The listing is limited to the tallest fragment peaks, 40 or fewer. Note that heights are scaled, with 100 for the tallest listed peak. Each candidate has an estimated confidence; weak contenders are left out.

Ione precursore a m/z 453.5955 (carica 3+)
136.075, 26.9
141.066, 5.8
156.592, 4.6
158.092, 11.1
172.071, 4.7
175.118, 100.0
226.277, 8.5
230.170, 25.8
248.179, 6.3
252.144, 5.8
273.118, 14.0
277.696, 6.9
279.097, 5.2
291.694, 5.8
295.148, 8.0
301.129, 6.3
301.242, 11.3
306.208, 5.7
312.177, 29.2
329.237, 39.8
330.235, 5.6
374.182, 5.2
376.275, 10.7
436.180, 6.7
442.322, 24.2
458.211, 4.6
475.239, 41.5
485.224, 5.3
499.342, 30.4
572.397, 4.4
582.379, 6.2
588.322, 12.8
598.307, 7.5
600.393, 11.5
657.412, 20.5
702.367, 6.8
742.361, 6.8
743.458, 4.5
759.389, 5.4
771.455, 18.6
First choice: [+229.1629]-VLGTGNLYHR, very high
Modifications: a TMT 6/10/11-plex tag on the N-terminus | Calculated monoisotopic mass: 1357.7669 Da | Mass error: -1.7 ppm | Bonds covered: 9 of 9 | From protein: Kinesin-like protein KIF14 (KIF14, Q15058) | Protein positions: 248-257 | Protein's organism: Homo sapiens | Neutral mass: 1357.765 Da | Residues the ladder does not order: none
Fragment annotation: 136.075 is immonium Y, 156.592 is y2^2, 158.092 is y1-NH3, 172.071 is internal-GN, 175.118 is y1, 230.170 is cleaved tag, 273.118 is internal-TGN, 295.148 is y2-NH3, 301.129 is internal-YH, 301.242 is a1, 312.177 is y2, 329.237 is b1, 442.322 is b2, 458.211 is y3-NH3, 475.239 is y3, 499.342 is b3, 572.397 is a4, 582.379 is b4-H2O, 588.322 is y4, 600.393 is b4, 657.412 is b5, 702.367 is y5, 742.361 is y6-NH3, 743.458 is a6, 759.389 is y6, 771.455 is b6

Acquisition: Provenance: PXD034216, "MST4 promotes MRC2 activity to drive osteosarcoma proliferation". The sample is from Homo sapiens. Conditions of this sample: strain: SaOS-2; material: osteosarcoma cells; tmt mix: MST4 overexpression and empty vector control, three replicates each. The digesting enzyme was trypsin. Acquisition: HCD on Orbitrap Fusion.